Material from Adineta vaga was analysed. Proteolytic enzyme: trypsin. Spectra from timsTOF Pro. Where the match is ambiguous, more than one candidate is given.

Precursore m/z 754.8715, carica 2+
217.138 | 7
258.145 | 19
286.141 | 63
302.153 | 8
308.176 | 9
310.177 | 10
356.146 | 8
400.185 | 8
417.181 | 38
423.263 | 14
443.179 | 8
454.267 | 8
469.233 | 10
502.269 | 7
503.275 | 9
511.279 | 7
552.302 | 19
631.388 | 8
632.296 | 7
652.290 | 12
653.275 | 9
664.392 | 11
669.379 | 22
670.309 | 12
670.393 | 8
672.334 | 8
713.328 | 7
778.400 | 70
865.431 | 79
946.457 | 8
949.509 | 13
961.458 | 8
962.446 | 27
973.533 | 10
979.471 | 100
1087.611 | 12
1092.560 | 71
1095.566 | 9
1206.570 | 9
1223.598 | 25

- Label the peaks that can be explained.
  y2 +YK (310.177) | y3 +L (423.263) | y4 +E (552.302) | y6 +PE (778.400) | y7 +S (865.431) | y8 +N (979.471) | y9 +L (1092.560) | y10 +M (1223.598) | b3 +DGL (286.141) | b4 +M (417.181) | y8-H2O (961.458) | y8-NH3 (962.446) | y10-NH3 (1206.570) | b7-H2O (713.328) | a3 (258.145) | int GLM (302.153) | int PEE (356.146) | int SPEE (443.179) | int PEEL (469.233) | int PEELY (632.296)

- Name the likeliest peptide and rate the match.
    DGLMLNSPEELYK 99%